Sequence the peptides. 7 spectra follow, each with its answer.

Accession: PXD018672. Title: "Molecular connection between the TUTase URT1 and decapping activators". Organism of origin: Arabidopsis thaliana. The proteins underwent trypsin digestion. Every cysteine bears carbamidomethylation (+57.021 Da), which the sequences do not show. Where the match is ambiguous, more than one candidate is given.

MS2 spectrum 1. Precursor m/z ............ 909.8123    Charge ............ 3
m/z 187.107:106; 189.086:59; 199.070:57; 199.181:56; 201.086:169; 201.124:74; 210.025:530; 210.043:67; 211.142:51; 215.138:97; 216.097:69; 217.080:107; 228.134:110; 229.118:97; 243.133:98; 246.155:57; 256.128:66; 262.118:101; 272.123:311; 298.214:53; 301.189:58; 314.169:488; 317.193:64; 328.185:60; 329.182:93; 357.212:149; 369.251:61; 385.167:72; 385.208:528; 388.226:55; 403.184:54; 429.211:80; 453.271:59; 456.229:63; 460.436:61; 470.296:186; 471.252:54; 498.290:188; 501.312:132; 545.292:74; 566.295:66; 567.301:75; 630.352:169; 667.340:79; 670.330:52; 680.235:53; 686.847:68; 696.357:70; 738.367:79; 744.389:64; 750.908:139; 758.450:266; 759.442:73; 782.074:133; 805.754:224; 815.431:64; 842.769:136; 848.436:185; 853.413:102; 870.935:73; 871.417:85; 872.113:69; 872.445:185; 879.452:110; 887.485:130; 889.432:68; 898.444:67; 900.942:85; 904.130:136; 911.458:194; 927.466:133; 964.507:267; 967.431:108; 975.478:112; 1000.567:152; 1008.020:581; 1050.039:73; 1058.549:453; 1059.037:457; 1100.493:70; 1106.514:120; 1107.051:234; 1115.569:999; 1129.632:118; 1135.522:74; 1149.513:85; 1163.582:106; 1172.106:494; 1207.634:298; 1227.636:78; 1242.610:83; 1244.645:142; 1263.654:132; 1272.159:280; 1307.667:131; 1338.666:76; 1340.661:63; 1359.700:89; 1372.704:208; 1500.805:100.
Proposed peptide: IAEALNTSGLQEKQDELEKELAAAR
Posterior probability: 0.99
Order not shown by the fragments: G9-L10, A24-R25
Fragment annotation: 189.086 -> internal TS, 201.086 -> internal AE, 215.138 -> internal EL-CO, 216.097 -> internal NT, 228.134 -> internal LN, 243.133 -> internal EL, 246.155 -> y2, 272.123 -> internal AEA, 314.169 -> b3, 317.193 -> y3, 329.182 -> internal LNT, 357.212 -> a4, 385.208 -> b4, 388.226 -> y4, 470.296 -> a5, 498.290 -> b5, 501.312 -> y5, 630.352 -> y6, 686.847 -> y12^2, 696.357 -> b7-NH3, 750.908 -> y13^2, 758.450 -> y7, 815.431 -> y14^2, 848.436 -> y23^3, 870.935 -> y15-NH3^2, 872.113 -> y24^3, 872.445 -> y24^3 iso1, 879.452 -> y15^2, 887.485 -> y8, 904.130 -> prec-NH3^3, 927.466 -> y16-NH3^2, 964.507 -> y17^2, 1000.567 -> y9, 1008.020 -> y18^2, 1050.039 -> y19-NH3^2, 1058.549 -> y19^2, 1107.051 -> y20-NH3^2, 1115.569 -> y20^2, 1129.632 -> y10, 1163.582 -> y21-NH3^2, 1172.106 -> y21^2, 1207.634 -> y22^2, 1227.636 -> b12, 1244.645 -> y11, 1263.654 -> y23-NH3^2, 1272.159 -> y23^2, 1307.667 -> y24^2, 1338.666 -> b13-NH3, 1372.704 -> y12, 1500.805 -> y13

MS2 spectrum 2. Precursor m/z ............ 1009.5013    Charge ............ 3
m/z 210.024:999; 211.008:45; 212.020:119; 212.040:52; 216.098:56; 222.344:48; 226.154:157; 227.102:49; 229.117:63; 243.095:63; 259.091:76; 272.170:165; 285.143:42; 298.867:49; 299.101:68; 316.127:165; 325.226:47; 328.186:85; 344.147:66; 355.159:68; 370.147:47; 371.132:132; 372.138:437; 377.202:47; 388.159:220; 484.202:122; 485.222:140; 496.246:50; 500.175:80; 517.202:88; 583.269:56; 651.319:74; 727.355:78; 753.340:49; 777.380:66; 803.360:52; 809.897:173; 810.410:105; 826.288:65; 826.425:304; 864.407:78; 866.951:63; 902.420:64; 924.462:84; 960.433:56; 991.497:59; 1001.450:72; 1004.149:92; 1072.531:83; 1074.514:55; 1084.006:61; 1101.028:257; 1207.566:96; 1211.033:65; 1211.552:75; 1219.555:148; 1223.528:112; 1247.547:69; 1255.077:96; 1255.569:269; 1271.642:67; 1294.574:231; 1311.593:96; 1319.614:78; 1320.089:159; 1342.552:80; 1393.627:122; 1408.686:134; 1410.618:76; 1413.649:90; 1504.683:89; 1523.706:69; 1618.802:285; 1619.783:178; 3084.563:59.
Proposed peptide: [+42.0106]-AEEIKNVPEQEVPKVATEESSAEVTDR
Posterior probability: 0.90
Order not shown by the fragments: A1-E2, P8-V12, P13-K14, T17-E19, S21-R27
Fragment annotation: 243.095 -> b2, 344.147 -> a3, 355.159 -> internal PEQ, 372.138 -> b3, 484.202 -> internal PEQE, 485.222 -> b4, 583.269 -> internal PEQEV, 727.355 -> b6, 777.380 -> y7, 809.897 -> y15^2, 826.425 -> b7, 864.407 -> y8, 866.951 -> b15^2, 1101.028 -> y20^2, 1207.566 -> y22^2, 1223.528 -> y11, 1271.642 -> y23^2, 1294.574 -> y12, 1393.627 -> y13, 1408.686 -> b12, 1504.683 -> y14-NH3, 1618.802 -> y15

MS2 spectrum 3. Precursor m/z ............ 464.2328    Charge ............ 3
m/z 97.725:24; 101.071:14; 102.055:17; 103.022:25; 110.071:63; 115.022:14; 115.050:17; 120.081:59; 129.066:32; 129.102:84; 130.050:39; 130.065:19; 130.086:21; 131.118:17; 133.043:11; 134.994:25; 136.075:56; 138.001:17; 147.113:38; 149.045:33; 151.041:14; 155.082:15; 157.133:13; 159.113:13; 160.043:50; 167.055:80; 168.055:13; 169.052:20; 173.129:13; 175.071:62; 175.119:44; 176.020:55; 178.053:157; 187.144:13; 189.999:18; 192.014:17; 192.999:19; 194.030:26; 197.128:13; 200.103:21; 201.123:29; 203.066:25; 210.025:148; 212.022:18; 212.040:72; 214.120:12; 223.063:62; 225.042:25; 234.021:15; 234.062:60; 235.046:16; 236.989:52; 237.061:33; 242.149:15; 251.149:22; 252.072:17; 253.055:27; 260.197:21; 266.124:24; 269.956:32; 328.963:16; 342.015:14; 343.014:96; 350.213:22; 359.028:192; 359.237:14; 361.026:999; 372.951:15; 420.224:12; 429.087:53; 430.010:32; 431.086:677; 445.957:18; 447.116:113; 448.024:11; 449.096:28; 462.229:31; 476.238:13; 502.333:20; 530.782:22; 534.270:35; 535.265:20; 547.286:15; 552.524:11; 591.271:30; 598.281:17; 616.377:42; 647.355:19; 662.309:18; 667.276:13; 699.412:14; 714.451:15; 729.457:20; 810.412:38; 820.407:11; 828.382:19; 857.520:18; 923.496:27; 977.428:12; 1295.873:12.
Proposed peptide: DSGAHLYLNCLK
Posterior probability: 0.90
Order not shown by the fragments: D1-S2, G3-A4
Fragment annotation: 110.071 -> imm. H, 129.102 -> y1-H2O, 130.086 -> y1-NH3, 133.043 -> imm. C(cam), 136.075 -> imm. Y, 147.113 -> y1, 175.071 -> a2, 203.066 -> b2, 260.197 -> y2, 420.224 -> y3, 530.782 -> y8^2, 534.270 -> y4, 647.355 -> y5, 810.412 -> y6, 923.496 -> y7

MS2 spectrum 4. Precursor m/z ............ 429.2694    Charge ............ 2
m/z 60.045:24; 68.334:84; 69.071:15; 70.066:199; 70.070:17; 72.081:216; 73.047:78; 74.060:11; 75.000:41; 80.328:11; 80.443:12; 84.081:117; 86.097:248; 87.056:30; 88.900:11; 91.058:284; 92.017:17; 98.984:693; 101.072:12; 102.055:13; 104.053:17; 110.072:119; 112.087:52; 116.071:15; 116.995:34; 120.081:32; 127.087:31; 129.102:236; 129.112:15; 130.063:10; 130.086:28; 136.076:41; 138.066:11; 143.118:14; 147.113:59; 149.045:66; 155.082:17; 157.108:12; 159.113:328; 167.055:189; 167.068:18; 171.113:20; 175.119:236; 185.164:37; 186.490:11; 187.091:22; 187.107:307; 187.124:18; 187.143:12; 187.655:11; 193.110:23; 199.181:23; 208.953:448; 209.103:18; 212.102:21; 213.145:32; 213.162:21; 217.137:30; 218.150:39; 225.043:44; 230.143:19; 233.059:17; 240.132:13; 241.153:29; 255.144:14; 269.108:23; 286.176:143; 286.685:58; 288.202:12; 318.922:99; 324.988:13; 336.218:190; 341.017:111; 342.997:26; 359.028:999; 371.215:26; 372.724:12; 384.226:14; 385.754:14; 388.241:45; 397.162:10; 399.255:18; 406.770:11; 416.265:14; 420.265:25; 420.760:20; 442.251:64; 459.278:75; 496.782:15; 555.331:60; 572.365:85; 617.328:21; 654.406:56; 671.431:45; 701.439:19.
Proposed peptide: SVVLAGRR
Posterior probability: 0.99
Order not shown by the fragments: G6-R7
Fragment annotation: 60.045 -> a1, 72.081 -> imm. V, 86.097 -> imm. L/I, 112.087 -> imm. R-NH3, 129.112 -> imm. R, 157.108 -> y1-H2O, 159.113 -> a2, 175.119 -> y1, 187.107 -> b2, 230.143 -> y4^2, 286.176 -> b3, 286.685 -> y5^2, 336.218 -> y6^2, 371.215 -> y3-NH3, 385.754 -> y7^2, 388.241 -> y3, 420.265 -> prec-H2O^2, 420.760 -> prec-NH3^2, 442.251 -> y4-NH3, 459.278 -> y4, 555.331 -> y5-NH3, 572.365 -> y5, 654.406 -> y6-NH3, 671.431 -> y6

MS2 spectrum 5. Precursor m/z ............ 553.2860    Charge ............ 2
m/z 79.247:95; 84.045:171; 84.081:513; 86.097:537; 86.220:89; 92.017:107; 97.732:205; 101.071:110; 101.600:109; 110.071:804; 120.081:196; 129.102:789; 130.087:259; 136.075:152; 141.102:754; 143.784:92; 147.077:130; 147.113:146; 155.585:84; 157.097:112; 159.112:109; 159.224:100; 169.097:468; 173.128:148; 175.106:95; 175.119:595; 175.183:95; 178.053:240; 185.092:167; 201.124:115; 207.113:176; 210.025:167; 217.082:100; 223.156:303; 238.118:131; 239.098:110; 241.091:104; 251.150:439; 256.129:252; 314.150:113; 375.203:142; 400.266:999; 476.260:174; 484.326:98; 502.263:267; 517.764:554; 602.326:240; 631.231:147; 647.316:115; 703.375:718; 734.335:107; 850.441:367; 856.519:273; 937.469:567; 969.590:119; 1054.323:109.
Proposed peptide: APSFTSDPKR
Posterior probability: 0.99
Order not shown by the fragments: S6-D7, P8-K9
Fragment annotation: 84.081 -> imm. K-NH3, 120.081 -> imm. F, 141.102 -> a2, 157.097 -> internal PS-CO, 169.097 -> b2, 175.119 -> y1, 185.092 -> internal PS, 238.118 -> b3-H2O, 256.129 -> b3, 400.266 -> y3, 517.764 -> y9^2, 602.326 -> y5, 703.375 -> y6, 850.441 -> y7, 937.469 -> y8

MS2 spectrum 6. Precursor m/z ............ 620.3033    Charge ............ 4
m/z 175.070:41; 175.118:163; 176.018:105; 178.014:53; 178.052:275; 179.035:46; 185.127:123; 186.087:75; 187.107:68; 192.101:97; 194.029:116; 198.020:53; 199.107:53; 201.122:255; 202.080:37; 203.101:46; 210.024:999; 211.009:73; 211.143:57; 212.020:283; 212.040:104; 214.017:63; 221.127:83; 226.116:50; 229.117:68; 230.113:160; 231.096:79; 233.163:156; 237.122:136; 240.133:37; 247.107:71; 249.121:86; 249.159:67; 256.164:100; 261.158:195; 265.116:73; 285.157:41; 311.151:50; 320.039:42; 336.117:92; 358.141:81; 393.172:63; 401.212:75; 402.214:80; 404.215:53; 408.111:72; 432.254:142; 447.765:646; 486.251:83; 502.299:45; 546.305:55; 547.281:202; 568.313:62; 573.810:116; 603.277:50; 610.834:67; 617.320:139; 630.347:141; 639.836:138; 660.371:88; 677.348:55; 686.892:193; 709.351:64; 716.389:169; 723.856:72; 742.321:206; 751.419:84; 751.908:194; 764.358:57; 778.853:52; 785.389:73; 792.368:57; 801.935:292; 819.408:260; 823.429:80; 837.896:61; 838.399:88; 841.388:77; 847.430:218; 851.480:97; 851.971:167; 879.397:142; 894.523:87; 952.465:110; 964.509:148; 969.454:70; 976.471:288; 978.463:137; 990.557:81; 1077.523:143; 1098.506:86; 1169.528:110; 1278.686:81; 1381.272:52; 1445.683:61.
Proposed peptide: FKDGYMVSSGQPTKEYIDSAVR
Posterior probability: 0.90
Order not shown by the fragments: F1-M6, S8-Q11, P12-K14, S19-V21
Fragment annotation: 175.118 -> y1, 432.254 -> y4, 547.281 -> y5, 639.836 -> y11^2, 660.371 -> y6, 723.856 -> y13-NH3^2, 742.321 -> b6, 819.408 -> y15^2, 823.429 -> y7, 841.388 -> b7, 952.465 -> y8

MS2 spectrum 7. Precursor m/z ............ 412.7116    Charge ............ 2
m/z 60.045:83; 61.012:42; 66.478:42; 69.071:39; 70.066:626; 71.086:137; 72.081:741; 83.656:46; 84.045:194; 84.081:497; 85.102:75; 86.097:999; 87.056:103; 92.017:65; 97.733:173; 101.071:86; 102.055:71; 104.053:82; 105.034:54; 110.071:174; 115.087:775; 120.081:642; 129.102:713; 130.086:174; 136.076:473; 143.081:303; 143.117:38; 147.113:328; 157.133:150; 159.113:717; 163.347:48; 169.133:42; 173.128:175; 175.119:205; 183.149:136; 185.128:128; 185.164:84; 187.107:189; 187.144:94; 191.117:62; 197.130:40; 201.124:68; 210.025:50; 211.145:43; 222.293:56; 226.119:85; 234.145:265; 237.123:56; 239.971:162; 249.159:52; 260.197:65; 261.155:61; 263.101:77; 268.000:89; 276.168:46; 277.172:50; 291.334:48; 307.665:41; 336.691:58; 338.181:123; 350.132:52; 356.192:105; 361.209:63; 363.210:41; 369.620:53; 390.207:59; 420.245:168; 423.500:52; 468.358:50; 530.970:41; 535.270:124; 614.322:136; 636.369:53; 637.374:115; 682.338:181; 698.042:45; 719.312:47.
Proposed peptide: AAFDSVSK
Posterior probability: 0.98
Order not shown by the fragments: S5-V6
Fragment annotation: 60.045 -> imm. S, 72.081 -> imm. V, 84.081 -> imm. K-NH3, 115.087 -> a2, 120.081 -> imm. F, 129.102 -> y1-H2O, 130.086 -> y1-NH3, 143.081 -> b2, 147.113 -> y1, 234.145 -> y2, 350.132 -> internal FDS, 420.245 -> y4, 535.270 -> y5, 682.338 -> y6